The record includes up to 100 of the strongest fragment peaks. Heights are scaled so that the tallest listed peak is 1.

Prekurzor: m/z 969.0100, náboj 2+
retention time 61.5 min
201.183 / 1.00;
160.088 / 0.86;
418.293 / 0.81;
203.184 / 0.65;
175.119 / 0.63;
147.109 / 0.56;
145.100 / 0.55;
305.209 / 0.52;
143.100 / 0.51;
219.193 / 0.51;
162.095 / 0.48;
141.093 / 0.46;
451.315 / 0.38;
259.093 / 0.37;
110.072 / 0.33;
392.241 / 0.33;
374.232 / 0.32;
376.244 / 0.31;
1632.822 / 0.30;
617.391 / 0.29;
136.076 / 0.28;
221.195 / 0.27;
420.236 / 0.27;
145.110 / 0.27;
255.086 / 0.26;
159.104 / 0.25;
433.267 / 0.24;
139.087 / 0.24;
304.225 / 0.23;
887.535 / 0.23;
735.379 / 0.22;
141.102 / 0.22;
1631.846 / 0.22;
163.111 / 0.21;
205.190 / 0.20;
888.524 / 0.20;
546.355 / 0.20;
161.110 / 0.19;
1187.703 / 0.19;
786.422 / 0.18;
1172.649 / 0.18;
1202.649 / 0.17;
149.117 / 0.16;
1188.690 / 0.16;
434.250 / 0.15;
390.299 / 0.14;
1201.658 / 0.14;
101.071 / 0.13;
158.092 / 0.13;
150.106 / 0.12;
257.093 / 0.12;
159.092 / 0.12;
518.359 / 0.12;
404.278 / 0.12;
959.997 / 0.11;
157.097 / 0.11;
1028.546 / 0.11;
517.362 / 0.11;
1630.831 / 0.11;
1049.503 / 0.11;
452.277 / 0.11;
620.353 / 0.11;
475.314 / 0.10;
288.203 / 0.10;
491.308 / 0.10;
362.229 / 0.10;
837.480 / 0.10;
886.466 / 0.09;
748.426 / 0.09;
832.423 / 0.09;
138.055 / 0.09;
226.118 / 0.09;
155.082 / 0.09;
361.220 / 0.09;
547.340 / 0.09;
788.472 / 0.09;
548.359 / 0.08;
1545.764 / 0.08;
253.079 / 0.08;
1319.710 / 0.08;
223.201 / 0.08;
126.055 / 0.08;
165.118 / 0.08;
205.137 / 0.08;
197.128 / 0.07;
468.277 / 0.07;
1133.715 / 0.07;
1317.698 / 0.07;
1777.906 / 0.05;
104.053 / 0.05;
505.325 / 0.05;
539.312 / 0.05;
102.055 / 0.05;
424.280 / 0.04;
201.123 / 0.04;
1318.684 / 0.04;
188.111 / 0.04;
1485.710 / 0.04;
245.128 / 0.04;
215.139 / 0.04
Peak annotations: 175.119: y1+, 888.524: y8+, 1202.649: y11+, 1545.764: y14+, 392.241: b1+, 491.308: b2+, 620.353: b3+, 735.379: b4+, 1049.503: b7+, 158.092: y1-NH3+, 959.997: p-H2O++, 101.071: imm Q, 102.055: imm E, 305.209: whole tag
Top candidate: [iTRAQ8plex]-SVEDAQDVSLALTQ[Deamidated]R [outside chance]; or [iTRAQ8plex]-SVEDAQDVSLALTQR via the M+1 peak [outside chance]
The 1 Da shift has two readings: isotope or deamidation.

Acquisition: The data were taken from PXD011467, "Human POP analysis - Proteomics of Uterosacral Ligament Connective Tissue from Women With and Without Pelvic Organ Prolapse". The sample analysed here came from Homo sapiens. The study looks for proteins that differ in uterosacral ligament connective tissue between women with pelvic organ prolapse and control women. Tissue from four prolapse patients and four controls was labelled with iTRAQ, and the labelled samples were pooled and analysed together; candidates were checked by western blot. Protein digestion was performed with trypsin. Measurements were performed with Q Exactive as the instrument.